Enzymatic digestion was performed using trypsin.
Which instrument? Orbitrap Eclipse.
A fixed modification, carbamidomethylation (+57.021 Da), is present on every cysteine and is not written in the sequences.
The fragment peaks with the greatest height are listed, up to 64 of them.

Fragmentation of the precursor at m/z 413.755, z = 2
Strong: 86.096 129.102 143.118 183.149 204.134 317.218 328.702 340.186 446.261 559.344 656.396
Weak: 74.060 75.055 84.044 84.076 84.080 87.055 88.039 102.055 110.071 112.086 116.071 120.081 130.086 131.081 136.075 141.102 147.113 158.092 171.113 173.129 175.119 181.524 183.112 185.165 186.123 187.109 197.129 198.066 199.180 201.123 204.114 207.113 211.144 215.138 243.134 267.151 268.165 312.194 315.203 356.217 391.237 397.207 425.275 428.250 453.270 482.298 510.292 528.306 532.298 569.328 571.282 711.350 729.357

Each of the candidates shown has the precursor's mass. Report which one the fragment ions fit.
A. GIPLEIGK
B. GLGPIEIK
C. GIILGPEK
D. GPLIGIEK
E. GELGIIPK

A, sequence GIPLEIGK. Matched b and y ions: 10 for A, 4 for B, 4 for C, 4 for D and 1 for E.

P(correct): 99%
Peaks accounted for: 84.04 imm(E-H2O), 84.08 imm(K-NH3), 86.10 imm(L/I), 102.06 imm(E), 129.10 y1-H2O, 130.09 y1-NH3, 143.12 a2, 147.11 y1, 171.11 b2, 183.15 int(IP-CO), 186.12 y2-H2O, 187.11 y2-NH3, 204.13 y2, 211.14 int(IP), 215.14 int(LE-CO), 243.13 int(LE), 268.17 b3, 317.22 y3, 328.70 y6++, 340.19 int(PLE), 356.22 int(LEI), 428.25 y4-H2O, 446.26 y4, 453.27 int(IPLE), 482.30 a5, 510.29 b5, 559.34 y5, 656.40 y6